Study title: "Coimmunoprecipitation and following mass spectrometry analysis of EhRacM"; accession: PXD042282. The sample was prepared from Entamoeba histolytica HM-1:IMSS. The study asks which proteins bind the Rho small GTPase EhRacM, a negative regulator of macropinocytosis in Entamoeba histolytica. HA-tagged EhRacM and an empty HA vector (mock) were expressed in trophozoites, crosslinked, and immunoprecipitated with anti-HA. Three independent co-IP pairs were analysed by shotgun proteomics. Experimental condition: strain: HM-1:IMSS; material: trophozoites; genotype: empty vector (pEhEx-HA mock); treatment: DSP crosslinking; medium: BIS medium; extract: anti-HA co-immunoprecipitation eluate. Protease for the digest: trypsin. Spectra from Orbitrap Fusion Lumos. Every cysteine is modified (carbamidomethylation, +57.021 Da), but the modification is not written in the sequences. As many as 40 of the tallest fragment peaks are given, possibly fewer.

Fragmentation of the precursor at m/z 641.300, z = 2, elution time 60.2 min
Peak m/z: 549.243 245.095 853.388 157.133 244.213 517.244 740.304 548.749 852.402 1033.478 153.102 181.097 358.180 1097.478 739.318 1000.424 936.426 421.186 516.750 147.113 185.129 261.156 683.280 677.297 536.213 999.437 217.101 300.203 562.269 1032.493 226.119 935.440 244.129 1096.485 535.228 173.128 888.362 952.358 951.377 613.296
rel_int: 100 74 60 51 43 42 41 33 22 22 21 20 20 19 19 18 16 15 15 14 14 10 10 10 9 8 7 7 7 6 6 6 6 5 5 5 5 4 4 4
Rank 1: ALPM[Oxidation]LGFN[Deamidated]CNK, 0.98
Modified residues: oxidation on M4 and deamidation on N8; Intensity explained: 70%; Bonds covered: 9 of 10; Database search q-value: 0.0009; Precursor neutral mass: 1280.585 Da
Peak identities: 147.113: y1, 261.156: y2, 421.186: y3, 536.213: y4, 683.280: y5, 740.304: y6, 853.388: y7, 1000.424: y8, 1097.478: y9, 549.243: y9^2, 185.129: b2, 244.129: y2-NH3, 936.426: y8-CH4SO, 1033.478: y9-CH4SO, 517.244: y9-CH4SO^2, 157.133: a2, 217.101: PM[Oxidation]-CO internal, 245.095: PM[Oxidation] internal, 358.180: LPM[Oxidation] internal, 562.269: PM[Oxidation]LGF internal, 677.297: PM[Oxidation]LGFN[Deamidated] internal